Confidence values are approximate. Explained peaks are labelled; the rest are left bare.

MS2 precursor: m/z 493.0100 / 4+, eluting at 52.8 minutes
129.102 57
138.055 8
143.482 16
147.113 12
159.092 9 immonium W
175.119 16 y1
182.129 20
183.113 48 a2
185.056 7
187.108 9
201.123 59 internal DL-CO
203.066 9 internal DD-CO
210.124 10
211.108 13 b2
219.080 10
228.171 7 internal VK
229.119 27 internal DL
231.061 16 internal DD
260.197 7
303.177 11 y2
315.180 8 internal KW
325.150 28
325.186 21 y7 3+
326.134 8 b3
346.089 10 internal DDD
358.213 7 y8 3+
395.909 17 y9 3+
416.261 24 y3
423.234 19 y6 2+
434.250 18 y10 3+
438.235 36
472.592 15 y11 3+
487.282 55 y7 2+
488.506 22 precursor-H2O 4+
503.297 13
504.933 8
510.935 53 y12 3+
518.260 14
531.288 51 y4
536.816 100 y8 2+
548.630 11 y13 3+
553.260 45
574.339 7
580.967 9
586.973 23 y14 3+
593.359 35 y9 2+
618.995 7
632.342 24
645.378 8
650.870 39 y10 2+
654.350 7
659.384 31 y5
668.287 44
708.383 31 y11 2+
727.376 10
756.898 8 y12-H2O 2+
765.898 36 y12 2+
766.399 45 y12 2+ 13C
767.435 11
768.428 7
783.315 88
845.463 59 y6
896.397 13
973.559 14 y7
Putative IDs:
- (-17.03)-QVDLDDDIVKWKDIQR, probability 90%
PTMs: cyclisation to pyroglutamate on the N-terminus
Error: +7.9 ppm
Cleavages seen: 14 of 15
Protein's organism: Caenorhabditis elegans
Neutral mass: 1968.011 Da

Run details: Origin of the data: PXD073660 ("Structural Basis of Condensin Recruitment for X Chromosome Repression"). organism=Caenorhabditis elegans. Enzyme: trypsin. Spectrometer: Orbitrap Ascend.